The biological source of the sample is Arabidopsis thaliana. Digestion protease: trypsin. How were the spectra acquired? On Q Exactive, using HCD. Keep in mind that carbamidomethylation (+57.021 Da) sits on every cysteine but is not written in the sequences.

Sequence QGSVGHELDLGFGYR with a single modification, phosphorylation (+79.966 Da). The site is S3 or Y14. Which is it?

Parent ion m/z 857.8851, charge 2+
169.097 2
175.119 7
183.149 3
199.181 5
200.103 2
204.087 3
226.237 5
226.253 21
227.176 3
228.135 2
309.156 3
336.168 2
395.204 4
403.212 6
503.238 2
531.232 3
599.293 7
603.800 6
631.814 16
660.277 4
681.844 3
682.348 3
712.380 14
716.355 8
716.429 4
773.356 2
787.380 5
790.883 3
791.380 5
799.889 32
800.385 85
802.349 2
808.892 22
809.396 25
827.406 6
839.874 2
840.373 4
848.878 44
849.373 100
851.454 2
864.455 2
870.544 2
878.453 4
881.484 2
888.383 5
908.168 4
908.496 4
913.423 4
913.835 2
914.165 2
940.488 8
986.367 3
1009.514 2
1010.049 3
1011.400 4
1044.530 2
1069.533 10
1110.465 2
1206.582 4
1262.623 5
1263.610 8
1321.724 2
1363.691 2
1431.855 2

Putting the modification on S3 matches y6 at 712.380, y8 at 940.488 and y9 at 1069.533; putting it on Y14 does not. S3 bears the modification, and the peptide is QGS(ph)VGHELDLGFGYR.

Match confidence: 99%
Matched peaks: 175.119 y1; 395.204 y3; 599.293 y5; 603.800 y10^2; 681.844 y12^2; 682.348 y12^2 M+1; 712.380 y6; 716.355 y13-98^2; 808.892 precursor-98^2; 809.396 y7-18; 827.406 y7; 848.878 precursor-18^2; 849.373 precursor-17^2; 940.488 y8; 986.367 b9-17; 1069.533 y9; 1206.582 y10; 1263.610 y11